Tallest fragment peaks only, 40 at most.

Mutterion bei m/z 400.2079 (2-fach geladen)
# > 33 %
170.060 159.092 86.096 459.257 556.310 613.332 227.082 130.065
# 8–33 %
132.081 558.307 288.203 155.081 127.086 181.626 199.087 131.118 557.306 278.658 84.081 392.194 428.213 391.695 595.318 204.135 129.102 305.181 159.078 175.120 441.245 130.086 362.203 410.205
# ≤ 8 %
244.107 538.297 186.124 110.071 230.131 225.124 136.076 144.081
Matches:
1. WGPPGTGK (prob. 0.99)
Formula: C37H54N10O10 | Explained intensity: 44% | Precursor neutral mass: 798.401 Da | Peptide ends: one end was not made by the enzyme | Order taken from the database: G7-K8
Fragment matches: Imm-W = 159.092; y5 = 459.257; y6 = 556.310; y7 = 613.332; y6²⁺ = 278.658; Imm-K-NH3 = 84.081; precursor-NH3²⁺ = 391.695; y7-H2O = 595.318; y2 = 204.135; y1-H2O = 129.102; y3 = 305.181; y5-H2O = 441.245; y1-NH3 = 130.086; y4 = 362.203; int(PPGTG) = 410.205; b2 = 244.107; y6-H2O = 538.297; y2-H2O = 186.124; y5²⁺ = 230.131

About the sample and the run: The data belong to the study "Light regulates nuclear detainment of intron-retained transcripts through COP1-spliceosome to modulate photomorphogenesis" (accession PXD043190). The sample was prepared from Arabidopsis thaliana. Experimental condition: genotype: DCS3 overexpression (HA tag); treatment: immunoprecipitation bait DCS3 (HA tag). Enzymatic digestion was performed using trypsin. Mass spectrometer: Orbitrap Fusion. Fragmentation method: HCD.